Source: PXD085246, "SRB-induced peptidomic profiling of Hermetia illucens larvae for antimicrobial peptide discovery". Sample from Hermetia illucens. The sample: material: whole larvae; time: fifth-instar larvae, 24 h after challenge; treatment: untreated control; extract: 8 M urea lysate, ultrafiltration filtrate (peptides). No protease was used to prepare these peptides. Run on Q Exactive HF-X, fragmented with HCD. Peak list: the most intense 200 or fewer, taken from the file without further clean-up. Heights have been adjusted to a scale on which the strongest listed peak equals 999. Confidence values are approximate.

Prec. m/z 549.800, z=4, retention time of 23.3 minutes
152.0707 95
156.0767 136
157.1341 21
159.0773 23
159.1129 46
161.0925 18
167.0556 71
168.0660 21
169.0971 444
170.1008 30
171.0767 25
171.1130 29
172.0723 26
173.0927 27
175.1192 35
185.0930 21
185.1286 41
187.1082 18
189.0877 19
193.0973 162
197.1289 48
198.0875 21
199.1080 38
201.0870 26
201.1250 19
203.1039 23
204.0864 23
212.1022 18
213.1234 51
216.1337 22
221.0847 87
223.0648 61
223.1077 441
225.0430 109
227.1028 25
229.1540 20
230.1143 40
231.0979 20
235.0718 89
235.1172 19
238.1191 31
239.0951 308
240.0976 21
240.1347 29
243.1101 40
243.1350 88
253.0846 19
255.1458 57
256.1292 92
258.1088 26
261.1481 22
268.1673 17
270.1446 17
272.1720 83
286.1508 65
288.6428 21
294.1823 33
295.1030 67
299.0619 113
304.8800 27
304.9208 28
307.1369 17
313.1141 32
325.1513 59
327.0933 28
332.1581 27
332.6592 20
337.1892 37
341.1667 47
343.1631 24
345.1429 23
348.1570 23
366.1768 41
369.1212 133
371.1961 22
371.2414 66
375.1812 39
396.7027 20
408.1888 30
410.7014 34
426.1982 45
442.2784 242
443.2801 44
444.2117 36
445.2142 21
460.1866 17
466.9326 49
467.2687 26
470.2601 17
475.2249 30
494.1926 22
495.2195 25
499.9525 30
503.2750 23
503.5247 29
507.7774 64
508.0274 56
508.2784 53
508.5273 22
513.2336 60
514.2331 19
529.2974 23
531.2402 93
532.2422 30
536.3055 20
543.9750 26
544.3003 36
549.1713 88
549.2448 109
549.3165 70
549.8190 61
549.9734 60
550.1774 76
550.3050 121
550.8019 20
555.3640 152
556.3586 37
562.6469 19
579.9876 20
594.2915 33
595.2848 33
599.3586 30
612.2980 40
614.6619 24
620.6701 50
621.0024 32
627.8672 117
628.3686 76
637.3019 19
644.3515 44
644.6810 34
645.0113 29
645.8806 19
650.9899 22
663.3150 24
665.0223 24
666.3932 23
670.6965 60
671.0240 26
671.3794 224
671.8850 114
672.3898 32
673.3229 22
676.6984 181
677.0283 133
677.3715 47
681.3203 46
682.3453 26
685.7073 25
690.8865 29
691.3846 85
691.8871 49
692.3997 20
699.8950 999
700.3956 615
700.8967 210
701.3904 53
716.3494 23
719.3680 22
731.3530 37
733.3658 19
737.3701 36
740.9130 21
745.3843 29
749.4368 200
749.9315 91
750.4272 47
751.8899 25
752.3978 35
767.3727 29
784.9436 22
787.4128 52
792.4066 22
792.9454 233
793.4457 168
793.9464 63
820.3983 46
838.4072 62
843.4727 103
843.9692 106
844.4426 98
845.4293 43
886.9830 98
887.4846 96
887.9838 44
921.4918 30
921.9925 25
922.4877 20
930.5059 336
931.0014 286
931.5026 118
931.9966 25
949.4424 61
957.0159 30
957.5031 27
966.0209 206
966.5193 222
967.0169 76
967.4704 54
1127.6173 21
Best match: PAPASSTSVGSGSRSPSKLAVPR, very high
Molecular formula: C92H158N30O32
Calculated mass: 2195.1658 Da
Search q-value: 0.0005
Measured neutral mass: 2195.171 Da
Annotation: 175.12 -> y1, 272.17 -> y2, 371.24 -> y3, 442.28 -> y4, 555.36 -> y5, 599.36 -> y11^2, 627.87 -> y12^2, 671.38 -> y13^2, 699.90 -> y14^2, 466.93 -> y14^3, 749.44 -> y15^2, 499.95 -> y15^3, 792.95 -> y16^2, 843.47 -> y17^2, 562.65 -> y17^3, 886.98 -> y18^2, 930.51 -> y19^2, 620.67 -> y19^3, 966.02 -> y20^2, 644.35 -> y20^3, 676.70 -> y21^3, 507.78 -> y21^4, 169.10 -> b2, 337.19 -> b4, 612.30 -> b7, 255.15 -> y2-NH3, 690.89 -> y14-H2O^2, 691.38 -> y14-NH3^2, 740.91 -> y15-NH3^2, 921.49 -> y19-H2O^2, 957.02 -> y20-H2O^2, 957.50 -> y20-NH3^2, 594.29 -> b7-H2O, 681.32 -> b8-H2O, 157.13 -> int LA-CO, 159.08 -> int AS, 159.11 -> int SV-CO, 161.09 -> int ST-CO, 171.08 -> int ST-H2O, 171.11 -> int AV, 185.09 -> int SP, 185.13 -> int LA, 187.11 -> int SV, 189.09 -> int ST, 197.13 -> int VP, 216.13 -> int SK, 238.12 -> int PAS-H2O, 240.13 -> int APA, 256.13 -> int PAS, 268.17 -> int AVP, 343.16 -> int PASS, 444.21 -> int PASST, 531.24 -> int PASSTS, 170.10 -> b2 iso1, 443.28 -> y4 iso1, 445.21 -> int PASST iso1, 467.27 -> y14^3 iso1, 508.03 -> y21^4 iso1, 508.28 -> y21^4 iso2, 508.53 -> y21^4 iso3, 532.24 -> int PASSTS iso1, 621.00 -> y19^3 iso1, 628.37 -> y12^2 iso1, 644.68 -> y20^3 iso1, 645.01 -> y20^3 iso2, 671.89 -> y13^2 iso1, 672.39 -> y13^2 iso2, 677.03 -> y21^3 iso1, 691.89 -> y14-NH3^2 iso1, 700.40 -> y14^2 iso1, 700.90 -> y14^2 iso2, 749.93 -> y15^2 iso1, 750.43 -> y15^2 iso2, 793.45 -> y16^2 iso1, 793.95 -> y16^2 iso2, 843.97 -> y17^2 iso1, 887.48 -> y18^2 iso1, 887.98 -> y18^2 iso2, 921.99 -> y19-H2O^2 iso1, 922.49 -> y19-H2O^2 iso2, 931.00 -> y19^2 iso1, 931.50 -> y19^2 iso2, 932.00 -> y19^2 iso3, 966.52 -> y20^2 iso1, 967.02 -> y20^2 iso2